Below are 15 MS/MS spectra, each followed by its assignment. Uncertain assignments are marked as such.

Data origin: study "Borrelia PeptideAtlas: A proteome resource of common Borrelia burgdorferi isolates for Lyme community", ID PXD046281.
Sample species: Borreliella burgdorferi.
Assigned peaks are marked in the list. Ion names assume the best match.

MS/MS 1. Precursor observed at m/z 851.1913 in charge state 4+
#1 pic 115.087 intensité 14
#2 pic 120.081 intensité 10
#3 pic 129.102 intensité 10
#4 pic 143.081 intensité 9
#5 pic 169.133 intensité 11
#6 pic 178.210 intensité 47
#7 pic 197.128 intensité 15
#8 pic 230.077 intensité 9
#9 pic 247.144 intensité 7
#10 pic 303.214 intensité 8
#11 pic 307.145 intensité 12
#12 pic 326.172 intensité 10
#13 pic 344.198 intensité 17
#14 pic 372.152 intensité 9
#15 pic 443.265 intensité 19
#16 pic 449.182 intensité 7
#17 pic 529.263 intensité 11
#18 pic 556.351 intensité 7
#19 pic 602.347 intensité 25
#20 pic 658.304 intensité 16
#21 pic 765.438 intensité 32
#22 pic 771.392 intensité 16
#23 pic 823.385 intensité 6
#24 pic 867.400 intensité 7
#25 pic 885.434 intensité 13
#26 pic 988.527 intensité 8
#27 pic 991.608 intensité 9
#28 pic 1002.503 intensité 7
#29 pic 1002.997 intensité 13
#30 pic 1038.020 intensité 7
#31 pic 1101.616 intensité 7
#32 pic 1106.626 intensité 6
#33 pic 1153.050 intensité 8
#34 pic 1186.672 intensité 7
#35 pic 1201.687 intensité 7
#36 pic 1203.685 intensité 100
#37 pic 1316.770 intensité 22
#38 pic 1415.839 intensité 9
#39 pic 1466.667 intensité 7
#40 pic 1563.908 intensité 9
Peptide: not identified

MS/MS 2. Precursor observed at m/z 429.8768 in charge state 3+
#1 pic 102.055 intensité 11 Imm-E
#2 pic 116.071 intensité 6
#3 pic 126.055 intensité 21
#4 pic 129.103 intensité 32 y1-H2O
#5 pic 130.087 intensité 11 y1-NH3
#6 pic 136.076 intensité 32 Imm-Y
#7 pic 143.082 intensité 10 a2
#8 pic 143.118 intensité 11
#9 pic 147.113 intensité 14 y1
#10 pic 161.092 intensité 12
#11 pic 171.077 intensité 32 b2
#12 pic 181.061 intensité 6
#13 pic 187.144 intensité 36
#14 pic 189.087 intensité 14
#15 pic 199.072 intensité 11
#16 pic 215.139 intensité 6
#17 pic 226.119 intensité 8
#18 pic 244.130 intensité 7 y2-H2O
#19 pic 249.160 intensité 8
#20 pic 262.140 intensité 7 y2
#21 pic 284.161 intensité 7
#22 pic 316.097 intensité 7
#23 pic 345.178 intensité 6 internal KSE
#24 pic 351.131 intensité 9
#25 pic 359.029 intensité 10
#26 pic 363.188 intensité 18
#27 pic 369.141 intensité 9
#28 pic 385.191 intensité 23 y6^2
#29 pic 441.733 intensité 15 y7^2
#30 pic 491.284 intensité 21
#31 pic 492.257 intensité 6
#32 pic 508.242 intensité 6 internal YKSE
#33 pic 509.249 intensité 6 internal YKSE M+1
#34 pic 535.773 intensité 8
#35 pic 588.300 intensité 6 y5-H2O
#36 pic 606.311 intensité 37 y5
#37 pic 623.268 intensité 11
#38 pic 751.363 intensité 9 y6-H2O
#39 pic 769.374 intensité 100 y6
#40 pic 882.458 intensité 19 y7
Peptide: (+42.01)-GAYAIYKSEN(+0.98)K at M+1
Assignment confidence: 90%
Modifications: acetylation on the N-terminus and deamidation on N10; Bonds covered: 6 of 10

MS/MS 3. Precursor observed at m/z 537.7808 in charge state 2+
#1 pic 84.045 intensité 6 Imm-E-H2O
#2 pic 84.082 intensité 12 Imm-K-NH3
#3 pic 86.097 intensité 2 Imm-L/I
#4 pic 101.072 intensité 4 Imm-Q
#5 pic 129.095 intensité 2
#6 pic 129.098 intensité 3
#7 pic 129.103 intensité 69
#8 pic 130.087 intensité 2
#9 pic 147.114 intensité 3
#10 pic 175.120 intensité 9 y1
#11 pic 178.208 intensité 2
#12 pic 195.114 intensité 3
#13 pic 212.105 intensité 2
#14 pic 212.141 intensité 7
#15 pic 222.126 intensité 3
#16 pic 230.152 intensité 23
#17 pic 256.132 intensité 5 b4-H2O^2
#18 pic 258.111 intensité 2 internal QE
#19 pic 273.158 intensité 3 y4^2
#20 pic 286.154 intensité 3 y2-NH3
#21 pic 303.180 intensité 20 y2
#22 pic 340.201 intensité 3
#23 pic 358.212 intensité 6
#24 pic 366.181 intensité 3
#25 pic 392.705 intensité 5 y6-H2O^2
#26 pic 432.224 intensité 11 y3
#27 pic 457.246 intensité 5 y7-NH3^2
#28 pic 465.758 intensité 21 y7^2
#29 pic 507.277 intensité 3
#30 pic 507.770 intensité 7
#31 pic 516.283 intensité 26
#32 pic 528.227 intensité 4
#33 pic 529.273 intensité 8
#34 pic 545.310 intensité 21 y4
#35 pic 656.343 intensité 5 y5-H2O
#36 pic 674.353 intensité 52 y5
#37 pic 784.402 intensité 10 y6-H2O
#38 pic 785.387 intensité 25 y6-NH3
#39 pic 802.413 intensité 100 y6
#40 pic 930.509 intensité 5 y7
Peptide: (+42.01)-TKQEIEQR at M+1
Assignment confidence: 90%
Modifications: acetylation on the N-terminus; Bonds covered: 7 of 7

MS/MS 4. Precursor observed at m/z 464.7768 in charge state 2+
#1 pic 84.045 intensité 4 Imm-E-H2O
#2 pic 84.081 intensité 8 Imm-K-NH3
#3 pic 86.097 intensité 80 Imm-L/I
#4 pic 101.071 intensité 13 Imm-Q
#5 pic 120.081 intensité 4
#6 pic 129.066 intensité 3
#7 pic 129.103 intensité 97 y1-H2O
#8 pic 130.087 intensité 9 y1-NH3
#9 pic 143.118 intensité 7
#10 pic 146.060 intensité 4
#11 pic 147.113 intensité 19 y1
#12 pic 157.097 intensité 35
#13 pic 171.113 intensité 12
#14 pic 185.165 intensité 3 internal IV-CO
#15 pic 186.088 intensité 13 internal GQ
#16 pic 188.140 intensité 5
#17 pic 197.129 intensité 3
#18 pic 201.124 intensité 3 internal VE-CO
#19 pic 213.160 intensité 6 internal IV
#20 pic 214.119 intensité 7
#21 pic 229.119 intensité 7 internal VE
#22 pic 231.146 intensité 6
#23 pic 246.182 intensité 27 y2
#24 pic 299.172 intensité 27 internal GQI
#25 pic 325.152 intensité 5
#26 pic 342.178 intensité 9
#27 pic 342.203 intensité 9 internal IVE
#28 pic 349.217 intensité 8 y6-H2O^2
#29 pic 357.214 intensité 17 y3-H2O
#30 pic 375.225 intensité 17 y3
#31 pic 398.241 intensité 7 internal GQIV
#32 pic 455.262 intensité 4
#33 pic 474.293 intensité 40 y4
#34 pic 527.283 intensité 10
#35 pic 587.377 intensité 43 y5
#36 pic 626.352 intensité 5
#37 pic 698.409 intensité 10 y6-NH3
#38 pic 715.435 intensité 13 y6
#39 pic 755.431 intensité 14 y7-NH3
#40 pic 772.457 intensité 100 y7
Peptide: (+42.01)-LGQIVEVK at M+1
Assignment confidence: 90%
Modifications: acetylation on the N-terminus; Bonds covered: 7 of 7

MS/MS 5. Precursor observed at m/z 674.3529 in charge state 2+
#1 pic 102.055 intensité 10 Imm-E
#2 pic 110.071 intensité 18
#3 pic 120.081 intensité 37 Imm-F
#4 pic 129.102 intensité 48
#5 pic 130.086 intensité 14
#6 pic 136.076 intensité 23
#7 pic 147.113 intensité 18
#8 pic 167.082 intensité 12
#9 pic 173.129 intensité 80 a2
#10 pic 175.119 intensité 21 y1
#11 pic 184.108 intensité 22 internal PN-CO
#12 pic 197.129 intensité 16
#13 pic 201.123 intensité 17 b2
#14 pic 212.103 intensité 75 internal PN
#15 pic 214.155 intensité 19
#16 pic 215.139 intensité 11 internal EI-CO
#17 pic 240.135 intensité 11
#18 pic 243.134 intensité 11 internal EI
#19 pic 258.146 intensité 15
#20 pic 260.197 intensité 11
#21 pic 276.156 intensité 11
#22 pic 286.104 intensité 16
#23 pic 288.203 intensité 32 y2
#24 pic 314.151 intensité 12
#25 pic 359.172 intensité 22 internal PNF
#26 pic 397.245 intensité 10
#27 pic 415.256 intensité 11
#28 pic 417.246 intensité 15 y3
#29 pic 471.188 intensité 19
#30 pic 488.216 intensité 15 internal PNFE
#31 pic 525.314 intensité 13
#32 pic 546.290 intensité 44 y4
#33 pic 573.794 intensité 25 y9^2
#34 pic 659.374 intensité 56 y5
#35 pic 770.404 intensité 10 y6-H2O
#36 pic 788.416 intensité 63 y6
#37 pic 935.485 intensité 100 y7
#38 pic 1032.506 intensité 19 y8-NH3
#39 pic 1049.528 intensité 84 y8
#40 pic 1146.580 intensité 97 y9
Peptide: SIPNFEIQ(+0.98)ELR at M+1
Assignment confidence: 99%
Modifications: deamidation on Q8; Bonds covered: 9 of 10

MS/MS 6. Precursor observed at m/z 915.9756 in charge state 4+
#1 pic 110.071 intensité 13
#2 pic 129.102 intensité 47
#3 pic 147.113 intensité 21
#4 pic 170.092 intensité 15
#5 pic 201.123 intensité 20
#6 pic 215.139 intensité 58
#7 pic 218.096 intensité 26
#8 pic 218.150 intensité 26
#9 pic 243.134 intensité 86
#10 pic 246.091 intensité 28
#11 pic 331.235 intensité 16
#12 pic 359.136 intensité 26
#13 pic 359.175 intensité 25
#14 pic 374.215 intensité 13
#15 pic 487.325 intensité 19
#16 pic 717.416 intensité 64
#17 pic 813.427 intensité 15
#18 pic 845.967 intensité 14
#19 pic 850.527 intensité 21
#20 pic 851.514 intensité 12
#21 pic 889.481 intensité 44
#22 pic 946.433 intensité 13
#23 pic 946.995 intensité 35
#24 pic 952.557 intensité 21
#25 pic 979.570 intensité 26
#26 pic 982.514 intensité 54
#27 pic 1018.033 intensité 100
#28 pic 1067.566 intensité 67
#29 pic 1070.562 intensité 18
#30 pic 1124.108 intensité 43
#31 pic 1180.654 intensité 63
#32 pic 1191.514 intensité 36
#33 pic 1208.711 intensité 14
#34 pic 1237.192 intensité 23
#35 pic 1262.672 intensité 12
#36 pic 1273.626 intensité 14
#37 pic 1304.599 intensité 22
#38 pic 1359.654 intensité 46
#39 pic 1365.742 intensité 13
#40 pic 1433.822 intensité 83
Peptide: no peptide assigned

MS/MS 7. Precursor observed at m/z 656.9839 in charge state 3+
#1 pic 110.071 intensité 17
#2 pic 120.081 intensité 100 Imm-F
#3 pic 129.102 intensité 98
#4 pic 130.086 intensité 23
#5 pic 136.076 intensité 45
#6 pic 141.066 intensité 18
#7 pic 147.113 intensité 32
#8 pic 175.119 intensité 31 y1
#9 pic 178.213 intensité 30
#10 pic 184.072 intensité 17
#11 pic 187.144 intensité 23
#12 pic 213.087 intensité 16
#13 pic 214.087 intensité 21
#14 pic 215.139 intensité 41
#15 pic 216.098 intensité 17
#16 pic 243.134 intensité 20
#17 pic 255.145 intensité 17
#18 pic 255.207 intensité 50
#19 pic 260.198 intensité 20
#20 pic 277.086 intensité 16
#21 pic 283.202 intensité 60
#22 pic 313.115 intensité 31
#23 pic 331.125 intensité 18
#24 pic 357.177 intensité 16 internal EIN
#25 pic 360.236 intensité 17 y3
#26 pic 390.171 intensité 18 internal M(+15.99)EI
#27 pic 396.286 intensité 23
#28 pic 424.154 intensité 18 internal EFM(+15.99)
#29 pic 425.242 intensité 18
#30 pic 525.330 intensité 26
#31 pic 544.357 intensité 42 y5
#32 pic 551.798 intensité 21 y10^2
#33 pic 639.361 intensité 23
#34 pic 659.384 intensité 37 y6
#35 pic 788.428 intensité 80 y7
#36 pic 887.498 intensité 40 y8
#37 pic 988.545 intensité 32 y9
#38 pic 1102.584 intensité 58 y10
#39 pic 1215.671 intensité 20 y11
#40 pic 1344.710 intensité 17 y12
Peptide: (+42.01)-GTEFM(+15.99)EINTVEDAIKGR at M+1
Assignment confidence: 99%
Modifications: acetylation on the N-terminus and oxidation on M5; Bonds covered: 10 of 16

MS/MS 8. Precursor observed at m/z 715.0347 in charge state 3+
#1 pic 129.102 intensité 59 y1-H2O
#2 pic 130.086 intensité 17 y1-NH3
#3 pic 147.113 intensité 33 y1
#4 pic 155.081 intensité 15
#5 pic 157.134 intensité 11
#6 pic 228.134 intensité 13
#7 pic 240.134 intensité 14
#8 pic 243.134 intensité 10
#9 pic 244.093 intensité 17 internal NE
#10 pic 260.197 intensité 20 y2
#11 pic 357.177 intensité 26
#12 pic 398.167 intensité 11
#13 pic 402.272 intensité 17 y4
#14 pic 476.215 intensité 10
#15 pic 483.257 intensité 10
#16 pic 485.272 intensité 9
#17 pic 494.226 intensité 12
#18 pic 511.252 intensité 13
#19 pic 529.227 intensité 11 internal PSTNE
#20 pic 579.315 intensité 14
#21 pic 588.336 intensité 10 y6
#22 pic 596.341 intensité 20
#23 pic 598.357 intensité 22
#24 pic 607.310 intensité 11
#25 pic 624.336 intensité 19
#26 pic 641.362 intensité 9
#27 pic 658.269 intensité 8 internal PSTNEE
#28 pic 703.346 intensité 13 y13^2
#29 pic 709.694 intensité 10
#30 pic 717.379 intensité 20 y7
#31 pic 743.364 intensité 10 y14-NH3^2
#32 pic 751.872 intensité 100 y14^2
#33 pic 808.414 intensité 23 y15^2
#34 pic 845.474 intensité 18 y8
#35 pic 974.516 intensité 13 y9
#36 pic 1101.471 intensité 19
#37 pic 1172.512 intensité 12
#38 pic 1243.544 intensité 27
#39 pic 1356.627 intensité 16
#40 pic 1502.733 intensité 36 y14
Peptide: (+42.01)-KEN(+0.98)LIPSTNEEKEADAAIK
Assignment confidence: 85%
Modifications: acetylation on the N-terminus and deamidation on N3; Bonds covered: 10 of 18

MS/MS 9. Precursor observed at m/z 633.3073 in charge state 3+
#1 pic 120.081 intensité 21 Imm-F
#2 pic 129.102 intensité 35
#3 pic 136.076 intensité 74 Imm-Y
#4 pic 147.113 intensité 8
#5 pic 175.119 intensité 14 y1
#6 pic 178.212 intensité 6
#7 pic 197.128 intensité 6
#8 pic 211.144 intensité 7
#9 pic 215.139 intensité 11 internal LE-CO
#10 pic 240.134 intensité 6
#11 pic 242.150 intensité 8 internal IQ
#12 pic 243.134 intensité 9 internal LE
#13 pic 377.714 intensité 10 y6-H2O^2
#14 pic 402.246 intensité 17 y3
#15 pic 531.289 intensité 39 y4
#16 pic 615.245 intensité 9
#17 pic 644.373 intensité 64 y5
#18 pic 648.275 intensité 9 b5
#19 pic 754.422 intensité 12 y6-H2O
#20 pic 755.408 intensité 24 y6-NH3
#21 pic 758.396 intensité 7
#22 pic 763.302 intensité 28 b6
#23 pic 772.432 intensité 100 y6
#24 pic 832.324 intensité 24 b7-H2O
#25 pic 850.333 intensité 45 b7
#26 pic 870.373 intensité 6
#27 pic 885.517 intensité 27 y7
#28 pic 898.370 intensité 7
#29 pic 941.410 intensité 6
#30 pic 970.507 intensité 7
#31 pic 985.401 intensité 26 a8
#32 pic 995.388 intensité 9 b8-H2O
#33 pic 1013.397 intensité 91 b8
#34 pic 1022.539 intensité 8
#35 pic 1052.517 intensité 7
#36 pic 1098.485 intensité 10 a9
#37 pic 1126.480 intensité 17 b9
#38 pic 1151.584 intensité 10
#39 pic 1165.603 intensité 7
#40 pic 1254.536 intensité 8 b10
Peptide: N(+0.98)NRDFDSYIQLENLR
Assignment confidence: 60%
Other candidates: NN(+0.98)RDFDSYIQLENLR (35%)
The doubt is over which residue is modified.

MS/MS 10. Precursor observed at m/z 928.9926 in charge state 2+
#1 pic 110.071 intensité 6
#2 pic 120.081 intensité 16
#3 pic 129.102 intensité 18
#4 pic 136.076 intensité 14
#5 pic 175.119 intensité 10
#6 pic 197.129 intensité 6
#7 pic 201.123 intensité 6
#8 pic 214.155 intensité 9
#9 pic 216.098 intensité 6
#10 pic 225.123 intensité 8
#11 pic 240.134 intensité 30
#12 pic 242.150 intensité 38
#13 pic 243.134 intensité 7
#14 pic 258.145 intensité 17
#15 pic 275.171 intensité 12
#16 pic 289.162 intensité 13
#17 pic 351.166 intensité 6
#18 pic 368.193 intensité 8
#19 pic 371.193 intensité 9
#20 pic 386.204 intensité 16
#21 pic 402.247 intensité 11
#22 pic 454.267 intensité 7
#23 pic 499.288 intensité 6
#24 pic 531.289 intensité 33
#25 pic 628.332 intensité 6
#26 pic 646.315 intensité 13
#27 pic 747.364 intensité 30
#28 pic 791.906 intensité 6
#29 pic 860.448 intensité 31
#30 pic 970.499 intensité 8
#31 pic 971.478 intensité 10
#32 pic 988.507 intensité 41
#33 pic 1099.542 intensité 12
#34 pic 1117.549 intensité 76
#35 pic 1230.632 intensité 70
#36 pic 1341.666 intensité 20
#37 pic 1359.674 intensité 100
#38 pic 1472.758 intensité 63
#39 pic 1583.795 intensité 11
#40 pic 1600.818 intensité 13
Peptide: unknown

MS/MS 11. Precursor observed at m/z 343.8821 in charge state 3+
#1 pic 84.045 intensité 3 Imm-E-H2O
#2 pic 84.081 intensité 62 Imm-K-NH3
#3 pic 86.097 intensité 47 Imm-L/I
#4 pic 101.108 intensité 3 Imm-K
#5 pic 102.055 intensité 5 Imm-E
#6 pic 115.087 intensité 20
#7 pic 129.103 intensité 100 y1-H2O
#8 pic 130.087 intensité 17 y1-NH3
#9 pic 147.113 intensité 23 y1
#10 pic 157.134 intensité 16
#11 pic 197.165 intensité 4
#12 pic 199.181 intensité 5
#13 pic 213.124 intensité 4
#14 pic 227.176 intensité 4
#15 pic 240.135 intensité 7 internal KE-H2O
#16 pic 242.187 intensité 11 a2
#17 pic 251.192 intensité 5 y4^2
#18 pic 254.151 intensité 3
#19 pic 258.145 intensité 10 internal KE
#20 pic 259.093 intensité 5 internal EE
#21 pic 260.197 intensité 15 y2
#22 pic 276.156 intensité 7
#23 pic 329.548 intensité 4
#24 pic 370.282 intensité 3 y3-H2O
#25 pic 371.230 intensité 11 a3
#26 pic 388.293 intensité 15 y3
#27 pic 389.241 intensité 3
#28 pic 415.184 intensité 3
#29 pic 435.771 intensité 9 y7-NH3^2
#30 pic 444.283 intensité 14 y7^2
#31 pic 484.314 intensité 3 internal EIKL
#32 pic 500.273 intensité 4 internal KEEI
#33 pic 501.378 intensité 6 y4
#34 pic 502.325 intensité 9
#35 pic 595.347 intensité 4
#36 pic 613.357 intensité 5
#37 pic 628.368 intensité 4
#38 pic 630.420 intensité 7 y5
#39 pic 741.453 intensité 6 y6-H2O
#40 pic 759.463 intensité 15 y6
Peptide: (+42.01)-VKEEIKLK at M+1
Assignment confidence: 90%
Modifications: acetylation on the N-terminus; Bonds covered: 7 of 7

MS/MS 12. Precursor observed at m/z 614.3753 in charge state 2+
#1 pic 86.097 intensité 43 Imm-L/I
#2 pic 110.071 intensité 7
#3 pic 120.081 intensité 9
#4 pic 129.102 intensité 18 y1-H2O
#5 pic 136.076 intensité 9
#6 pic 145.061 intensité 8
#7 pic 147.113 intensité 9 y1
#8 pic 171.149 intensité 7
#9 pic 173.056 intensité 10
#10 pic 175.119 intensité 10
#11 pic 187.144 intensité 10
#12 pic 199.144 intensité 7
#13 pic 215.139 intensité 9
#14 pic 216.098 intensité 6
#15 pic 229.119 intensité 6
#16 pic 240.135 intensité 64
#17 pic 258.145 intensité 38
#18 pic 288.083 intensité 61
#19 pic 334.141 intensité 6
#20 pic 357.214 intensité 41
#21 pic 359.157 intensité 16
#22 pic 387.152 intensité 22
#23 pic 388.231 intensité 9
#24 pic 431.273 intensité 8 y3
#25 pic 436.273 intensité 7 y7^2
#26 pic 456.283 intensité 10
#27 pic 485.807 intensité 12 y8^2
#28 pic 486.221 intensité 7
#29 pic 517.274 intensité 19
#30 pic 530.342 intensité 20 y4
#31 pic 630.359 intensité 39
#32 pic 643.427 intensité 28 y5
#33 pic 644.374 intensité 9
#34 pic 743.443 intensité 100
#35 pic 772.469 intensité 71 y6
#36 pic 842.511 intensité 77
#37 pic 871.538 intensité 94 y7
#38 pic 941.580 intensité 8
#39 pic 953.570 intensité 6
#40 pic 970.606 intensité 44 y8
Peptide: (+42.01)-TIVVEIVQRK at M+1
Assignment confidence: 90%
Modifications: acetylation on the N-terminus; Bonds covered: 7 of 9

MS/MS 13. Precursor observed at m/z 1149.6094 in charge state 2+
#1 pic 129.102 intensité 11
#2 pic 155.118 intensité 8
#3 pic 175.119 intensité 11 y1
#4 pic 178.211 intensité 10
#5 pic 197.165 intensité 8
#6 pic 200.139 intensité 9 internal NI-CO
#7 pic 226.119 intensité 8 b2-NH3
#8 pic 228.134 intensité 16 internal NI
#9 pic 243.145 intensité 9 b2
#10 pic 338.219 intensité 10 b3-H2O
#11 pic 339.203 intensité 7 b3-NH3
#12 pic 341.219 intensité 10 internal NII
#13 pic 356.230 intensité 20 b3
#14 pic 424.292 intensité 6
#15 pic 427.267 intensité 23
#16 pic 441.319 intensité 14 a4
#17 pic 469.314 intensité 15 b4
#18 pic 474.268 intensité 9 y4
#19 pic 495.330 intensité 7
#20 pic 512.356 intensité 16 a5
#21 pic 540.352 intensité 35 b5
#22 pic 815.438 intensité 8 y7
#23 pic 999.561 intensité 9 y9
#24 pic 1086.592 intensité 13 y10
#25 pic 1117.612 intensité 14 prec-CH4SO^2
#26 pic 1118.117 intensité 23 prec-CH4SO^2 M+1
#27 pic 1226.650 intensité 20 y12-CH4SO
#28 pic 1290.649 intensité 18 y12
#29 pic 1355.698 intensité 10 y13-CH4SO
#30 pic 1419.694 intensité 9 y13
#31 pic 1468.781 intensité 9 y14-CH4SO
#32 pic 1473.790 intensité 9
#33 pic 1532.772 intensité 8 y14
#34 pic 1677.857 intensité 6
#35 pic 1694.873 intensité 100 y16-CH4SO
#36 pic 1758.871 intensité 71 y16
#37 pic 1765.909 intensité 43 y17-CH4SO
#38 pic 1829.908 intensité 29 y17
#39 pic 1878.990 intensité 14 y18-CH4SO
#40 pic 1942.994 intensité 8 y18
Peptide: KNIIAPELEGM(+15.99)SALNQVAIDR
Assignment confidence: 99%
Modifications: oxidation on M11; Bonds covered: 12 of 20

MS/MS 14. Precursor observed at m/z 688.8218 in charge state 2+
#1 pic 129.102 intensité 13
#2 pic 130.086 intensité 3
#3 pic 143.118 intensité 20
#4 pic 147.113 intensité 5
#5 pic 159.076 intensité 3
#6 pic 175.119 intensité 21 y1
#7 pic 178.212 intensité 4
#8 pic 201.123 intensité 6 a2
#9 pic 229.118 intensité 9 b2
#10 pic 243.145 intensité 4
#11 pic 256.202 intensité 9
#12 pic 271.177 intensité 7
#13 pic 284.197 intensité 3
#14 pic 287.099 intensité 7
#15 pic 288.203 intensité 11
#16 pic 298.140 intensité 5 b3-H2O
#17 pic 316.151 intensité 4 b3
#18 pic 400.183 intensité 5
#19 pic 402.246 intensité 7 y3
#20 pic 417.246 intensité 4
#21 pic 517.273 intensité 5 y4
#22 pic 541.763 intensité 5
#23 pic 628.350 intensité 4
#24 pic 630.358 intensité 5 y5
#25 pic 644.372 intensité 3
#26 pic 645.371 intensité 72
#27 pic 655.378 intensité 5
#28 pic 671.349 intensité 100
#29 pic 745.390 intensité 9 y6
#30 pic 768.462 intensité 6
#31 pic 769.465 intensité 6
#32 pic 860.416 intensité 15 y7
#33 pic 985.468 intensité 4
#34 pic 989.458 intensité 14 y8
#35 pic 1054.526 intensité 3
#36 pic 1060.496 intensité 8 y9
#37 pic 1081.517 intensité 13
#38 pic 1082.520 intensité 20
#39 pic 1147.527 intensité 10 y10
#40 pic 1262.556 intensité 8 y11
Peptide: LDSAEDN(+0.98)LDVQR at M+1
Assignment confidence: 99%
Modifications: deamidation on N7; Bonds covered: 10 of 11

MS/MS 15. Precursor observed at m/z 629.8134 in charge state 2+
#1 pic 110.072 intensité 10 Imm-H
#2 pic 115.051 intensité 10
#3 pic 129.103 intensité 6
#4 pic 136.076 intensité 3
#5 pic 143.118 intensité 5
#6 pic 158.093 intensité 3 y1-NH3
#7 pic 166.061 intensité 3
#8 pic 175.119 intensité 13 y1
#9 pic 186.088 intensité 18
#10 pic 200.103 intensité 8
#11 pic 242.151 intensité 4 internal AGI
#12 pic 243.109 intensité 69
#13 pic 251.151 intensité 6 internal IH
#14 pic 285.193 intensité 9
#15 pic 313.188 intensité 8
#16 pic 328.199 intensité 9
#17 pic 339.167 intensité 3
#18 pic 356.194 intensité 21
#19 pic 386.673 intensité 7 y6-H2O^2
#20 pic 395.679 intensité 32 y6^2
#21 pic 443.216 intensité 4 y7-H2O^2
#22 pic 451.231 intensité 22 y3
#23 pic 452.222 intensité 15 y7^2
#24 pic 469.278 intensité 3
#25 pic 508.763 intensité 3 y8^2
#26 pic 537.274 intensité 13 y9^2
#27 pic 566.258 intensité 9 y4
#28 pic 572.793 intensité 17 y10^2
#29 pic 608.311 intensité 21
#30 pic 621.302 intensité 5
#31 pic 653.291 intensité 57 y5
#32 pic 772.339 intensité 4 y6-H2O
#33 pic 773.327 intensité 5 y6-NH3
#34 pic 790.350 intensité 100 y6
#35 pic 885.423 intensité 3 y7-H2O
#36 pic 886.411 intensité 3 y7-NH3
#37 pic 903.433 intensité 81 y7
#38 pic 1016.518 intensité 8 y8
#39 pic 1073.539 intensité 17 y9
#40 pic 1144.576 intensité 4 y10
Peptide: (+42.01)-AAGIIHSDFER at M+1
Assignment confidence: 90%
Modifications: acetylation on the N-terminus; Bonds covered: 9 of 10